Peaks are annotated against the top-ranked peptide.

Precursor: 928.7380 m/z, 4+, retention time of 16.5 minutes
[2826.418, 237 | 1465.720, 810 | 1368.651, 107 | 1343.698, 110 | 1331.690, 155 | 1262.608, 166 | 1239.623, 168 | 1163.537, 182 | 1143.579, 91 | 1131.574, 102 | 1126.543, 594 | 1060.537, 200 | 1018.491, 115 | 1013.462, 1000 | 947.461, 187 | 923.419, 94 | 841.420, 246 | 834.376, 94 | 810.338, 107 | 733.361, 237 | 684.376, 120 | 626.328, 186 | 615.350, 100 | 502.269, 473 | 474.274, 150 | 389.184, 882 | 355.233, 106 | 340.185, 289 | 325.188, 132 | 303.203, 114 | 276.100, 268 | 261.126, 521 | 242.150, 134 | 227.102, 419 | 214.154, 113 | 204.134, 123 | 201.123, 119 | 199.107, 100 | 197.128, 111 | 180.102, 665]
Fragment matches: 204.134 is y2, 303.203 is y3, 626.328 is y6, 841.420 is y8, 1013.462 is y10, 1126.543 is y11, 1239.623 is y12, 1368.651 is y13, 1465.720 is y14, 733.361 is y14++, 2826.418 is y26, 261.126 is b2, 389.184 is b3, 502.269 is b4, 615.350 is b5, 197.128 is b2-CH4SO, 325.188 is b3-CH4SO, 684.376 is b6-H2O, 474.274 is a4, 199.107 is int. PE-CO, 201.123 is int. IS, 214.154 is int. QL-CO, 227.102 is int. PE, 242.150 is int. QL, 276.100 is int. M(+15.99)Q, 340.185 is int. LPE, 355.233 is int. QLI
Proposed peptide: IM(+15.99)QLISIAPENLQHDIITSLPEILGDSQHADVGK
Certainty: good, 90%
Other contenders: none found
Formula: C162H267N43O54S
Calculated mass: 3710.9189 Da
Precursor mass error: +1.1 ppm
Matched intensity: 78%
Backbone bonds with an ion: 14 of 33
Measured neutral mass: 3710.923 Da

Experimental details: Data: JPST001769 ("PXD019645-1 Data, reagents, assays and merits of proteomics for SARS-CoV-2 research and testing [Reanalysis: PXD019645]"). Protease: trypsin. MS instrument: Orbitrap Fusion Lumos.